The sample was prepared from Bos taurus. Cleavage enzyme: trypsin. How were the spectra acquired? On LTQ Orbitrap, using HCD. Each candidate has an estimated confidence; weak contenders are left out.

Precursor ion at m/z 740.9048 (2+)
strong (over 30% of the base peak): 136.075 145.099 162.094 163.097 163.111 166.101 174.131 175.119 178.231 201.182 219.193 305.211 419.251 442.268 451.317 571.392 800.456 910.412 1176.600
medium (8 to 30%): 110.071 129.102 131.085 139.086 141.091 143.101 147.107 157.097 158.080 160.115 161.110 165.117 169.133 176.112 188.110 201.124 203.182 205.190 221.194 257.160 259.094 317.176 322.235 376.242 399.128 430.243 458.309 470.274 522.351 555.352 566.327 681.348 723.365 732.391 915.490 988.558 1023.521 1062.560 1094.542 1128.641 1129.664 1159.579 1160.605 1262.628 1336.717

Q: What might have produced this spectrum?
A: [iTRAQ8plex]-NFDNDIALVR
Probability: 0.99

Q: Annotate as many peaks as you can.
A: 175.119 is y1; 571.392 is y5; 910.412 is b5; 800.456 is y7; 419.251 is b1; 305.211 is cleaved tag; 1062.560 is y9; 915.490 is y8; 732.391 is prec-NH3^2; 1094.542 is b7; 257.160 is y2-NH3; 458.309 is y4; 681.348 is b3; 566.327 is b2; 1023.521 is b6